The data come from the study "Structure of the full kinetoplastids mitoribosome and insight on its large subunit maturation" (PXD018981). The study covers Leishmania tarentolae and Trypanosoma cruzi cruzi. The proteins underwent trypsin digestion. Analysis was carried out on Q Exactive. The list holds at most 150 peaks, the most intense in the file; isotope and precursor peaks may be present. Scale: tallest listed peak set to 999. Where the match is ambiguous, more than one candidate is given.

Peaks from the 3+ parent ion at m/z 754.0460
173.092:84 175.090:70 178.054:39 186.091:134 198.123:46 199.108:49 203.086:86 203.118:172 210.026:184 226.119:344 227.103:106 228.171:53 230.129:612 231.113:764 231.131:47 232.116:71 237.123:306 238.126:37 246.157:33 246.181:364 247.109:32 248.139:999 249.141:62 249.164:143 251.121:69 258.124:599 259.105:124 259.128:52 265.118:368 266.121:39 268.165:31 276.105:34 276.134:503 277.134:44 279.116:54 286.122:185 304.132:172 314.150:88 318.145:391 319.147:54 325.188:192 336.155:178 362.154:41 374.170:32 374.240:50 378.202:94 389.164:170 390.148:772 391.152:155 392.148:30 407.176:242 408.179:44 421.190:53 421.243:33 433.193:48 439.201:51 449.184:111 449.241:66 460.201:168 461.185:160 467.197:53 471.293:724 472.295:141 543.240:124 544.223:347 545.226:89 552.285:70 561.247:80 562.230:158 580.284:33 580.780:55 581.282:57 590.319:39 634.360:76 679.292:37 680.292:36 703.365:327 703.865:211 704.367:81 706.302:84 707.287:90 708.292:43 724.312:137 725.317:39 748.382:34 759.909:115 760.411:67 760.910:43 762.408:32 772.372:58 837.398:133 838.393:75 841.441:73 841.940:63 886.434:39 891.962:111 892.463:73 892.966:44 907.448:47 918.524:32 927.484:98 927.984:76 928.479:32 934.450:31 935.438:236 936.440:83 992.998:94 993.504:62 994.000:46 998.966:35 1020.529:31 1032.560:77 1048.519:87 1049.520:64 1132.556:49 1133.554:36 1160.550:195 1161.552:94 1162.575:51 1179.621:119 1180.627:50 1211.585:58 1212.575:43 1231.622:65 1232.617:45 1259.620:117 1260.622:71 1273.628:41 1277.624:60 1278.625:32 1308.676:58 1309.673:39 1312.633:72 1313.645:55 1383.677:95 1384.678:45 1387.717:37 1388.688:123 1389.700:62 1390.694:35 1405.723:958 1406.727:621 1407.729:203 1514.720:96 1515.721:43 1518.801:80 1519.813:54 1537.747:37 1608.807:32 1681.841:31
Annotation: 246.18 y2, 374.24 y3, 471.29 y4, 634.36 y5, 762.41 y6, 918.52 y7, 1032.56 y8, 1179.62 y9, 590.32 y9++, 1308.68 y10, 1405.72 y11, 703.37 y11++, 1518.80 y12, 759.91 y12++, 841.44 y13++, 891.96 y14++, 927.48 y15++, 993.00 y16++, 276.13 b2, 407.18 b3, 228.17 y2-H2O, 1387.72 y11-H2O, 1388.69 y11-NH3, 258.12 b2-H2O, 259.11 b2-NH3, 389.16 b3-H2O, 390.15 b3-NH3, 460.20 b4-H2O, 461.19 b4-NH3, 561.25 b5-H2O, 562.23 b5-NH3, 724.31 b6-H2O, 837.40 b7-H2O, 934.45 b8-H2O, 935.44 b8-NH3, 998.97 b16-H2O++, 1048.52 b17-H2O++, 248.14 a2, 173.09 internal AT, 175.09 internal MA-CO, 198.12 internal PQ-CO, 199.11 internal PE-CO, 203.09 internal MA, 226.12 internal PQ, 227.10 internal PE, 237.12 internal TY-CO, 247.11 internal TY-H2O, 251.12 internal FM-CO, 265.12 internal TY, 279.12 internal FM, 286.12 internal MAT-H2O, 304.13 internal MAT, 318.15 internal ATY-H2O, 325.19 internal PQV, 336.16 internal ATY, 374.17 internal PEF, 378.20 internal TYL, 449.24 internal ATYL, 467.20 internal MATY, 772.37 internal PEFNRQ, 238.13 internal TY-CO isotope, 249.14 a2 isotope, 259.13 b2-H2O isotope, 266.12 internal TY isotope, 319.15 internal ATY-H2O isotope, 391.15 b3-NH3 isotope, 408.18 b3 isotope, 472.30 y4 isotope, 703.87 y11++ isotope, 704.37 y11++ 2nd isotope, 725.32 b6-H2O isotope, 760.41 y12++ isotope, 760.91 y12++ 2nd isotope, 841.94 y13++ isotope, 892.46 y14++ isotope, 892.97 y14++ 2nd isotope, 927.98 y15++ isotope, 928.48 y15++ 2nd isotope, 936.44 b8-NH3 isotope, 993.50 y16++ isotope, 994.00 y16++ 2nd isotope, 1180.63 y9 isotope, 1309.67 y10 isotope, 1389.70 y11-NH3 isotope, 1390.69 y11-NH3 2nd isotope, 1406.73 y11 isotope, 1407.73 y11 2nd isotope, 1519.81 y12 isotope
Interpretation: QFMATYLPEFNRQYPQVK, 99%
Protein: Large ribosomal subunit protein mL43 (LtaPh_3120200, A0A640KQ43) | Protein positions: 27-44 | Organism: Leishmania tarentolae | Neutral mass: 2259.116 Da | Stretches of unproven order: Q1-F2, V17-K18